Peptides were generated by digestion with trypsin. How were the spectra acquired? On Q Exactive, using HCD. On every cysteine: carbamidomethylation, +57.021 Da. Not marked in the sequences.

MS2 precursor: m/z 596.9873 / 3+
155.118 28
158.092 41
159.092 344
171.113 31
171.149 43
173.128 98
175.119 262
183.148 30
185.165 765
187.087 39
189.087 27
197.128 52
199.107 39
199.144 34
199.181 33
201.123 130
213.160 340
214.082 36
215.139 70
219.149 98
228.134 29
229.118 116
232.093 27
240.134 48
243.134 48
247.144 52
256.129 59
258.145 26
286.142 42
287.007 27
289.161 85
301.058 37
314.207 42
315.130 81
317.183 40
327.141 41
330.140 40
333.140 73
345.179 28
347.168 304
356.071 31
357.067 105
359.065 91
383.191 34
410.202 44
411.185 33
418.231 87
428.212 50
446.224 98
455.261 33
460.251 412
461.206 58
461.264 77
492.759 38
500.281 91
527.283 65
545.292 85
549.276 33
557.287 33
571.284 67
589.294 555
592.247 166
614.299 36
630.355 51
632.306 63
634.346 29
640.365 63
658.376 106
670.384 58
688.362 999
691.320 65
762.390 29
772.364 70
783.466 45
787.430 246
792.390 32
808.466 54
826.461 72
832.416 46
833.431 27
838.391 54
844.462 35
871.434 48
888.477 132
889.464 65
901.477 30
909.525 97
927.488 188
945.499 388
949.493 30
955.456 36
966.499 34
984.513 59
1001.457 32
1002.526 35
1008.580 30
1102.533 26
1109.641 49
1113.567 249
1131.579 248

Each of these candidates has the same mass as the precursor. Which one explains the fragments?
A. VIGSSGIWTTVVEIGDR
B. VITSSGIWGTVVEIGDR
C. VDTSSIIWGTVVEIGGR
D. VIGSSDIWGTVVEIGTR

Option B: VITSSGIWGTVVEIGDR. Count of matched b and y ions: 10 for A, 16 for B, 3 for C and 2 for D.

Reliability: 99%
Identified fragments:
y1-NH3: 158.09
Imm-W: 159.09
int GI: 171.11
int VV-CO: 171.15
int TV-CO: 173.13
y1: 175.12
a2: 185.17
int TS: 189.09
int IT-H2O: 197.13
int VV: 199.14
int TV: 201.12
b2: 213.16
int SSG-H2O: 214.08
int IT: 215.14
int VE: 229.12
int SSG: 232.09
int SGI-H2O: 240.13
int EI: 243.13
int SGI: 258.15
y5-H2O^2+: 286.14
b3: 314.21
y3-NH3: 330.14
int TSSG: 333.14
int SSGI: 345.18
y3: 347.17
y4: 460.25
b6-H2O: 527.28
b6: 545.29
y10-H2O^2+: 557.29
y5-H2O: 571.28
y5: 589.29
b7-H2O: 640.37
b7: 658.38
y6: 688.36
y7: 787.43
b8: 844.46
y8: 888.48
b9: 901.48
y9-H2O: 927.49
y9: 945.50
b10-H2O: 984.51
b10: 1002.53
y10-H2O: 1113.57
y10: 1131.58